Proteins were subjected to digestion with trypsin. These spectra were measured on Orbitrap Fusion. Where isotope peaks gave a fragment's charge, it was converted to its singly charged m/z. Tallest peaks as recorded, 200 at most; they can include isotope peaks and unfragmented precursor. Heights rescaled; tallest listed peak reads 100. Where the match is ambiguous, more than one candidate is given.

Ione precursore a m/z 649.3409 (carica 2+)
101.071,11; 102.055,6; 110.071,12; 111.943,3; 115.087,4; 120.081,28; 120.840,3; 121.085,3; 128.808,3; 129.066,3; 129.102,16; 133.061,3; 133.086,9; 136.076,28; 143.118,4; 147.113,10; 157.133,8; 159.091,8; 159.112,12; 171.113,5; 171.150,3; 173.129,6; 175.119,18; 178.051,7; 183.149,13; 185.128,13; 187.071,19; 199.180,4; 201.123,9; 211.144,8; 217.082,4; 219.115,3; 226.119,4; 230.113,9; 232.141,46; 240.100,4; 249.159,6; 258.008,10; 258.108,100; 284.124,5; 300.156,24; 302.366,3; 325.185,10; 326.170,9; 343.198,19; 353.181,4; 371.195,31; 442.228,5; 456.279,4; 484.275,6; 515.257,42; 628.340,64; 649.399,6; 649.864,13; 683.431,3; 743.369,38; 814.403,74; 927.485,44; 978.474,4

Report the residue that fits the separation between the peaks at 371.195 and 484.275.
Delta = 113.080; match: leucine or isoleucine (L/I) (residue mass 113.084).

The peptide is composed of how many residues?
A total of 13 residues.

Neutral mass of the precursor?
1296.667 Da, calculated as (m/z − 1.00728) × 2.

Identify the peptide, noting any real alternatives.
ADALLADLPADGR
How sure: firm, 99%

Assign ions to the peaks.
258.108 [b3], 814.403 [y8], 628.340 [y6], 232.141 [y2], 927.485 [y9], 515.257 [y5], 743.369 [y7], 371.195 [b4], 300.156 [int DAL], 343.198 [a4], 187.071 [b2], 175.119 [y1], 183.149 [int LP-CO], 185.128 [int AL], 230.113 [a3], 326.170 [int DLP], 211.144 [int LP], 157.133 [int AL-CO], 484.275 [b5], 284.124 [int PAD], 240.100 [b3-H2O], 456.279 [a5], 353.181 [b4-H2O]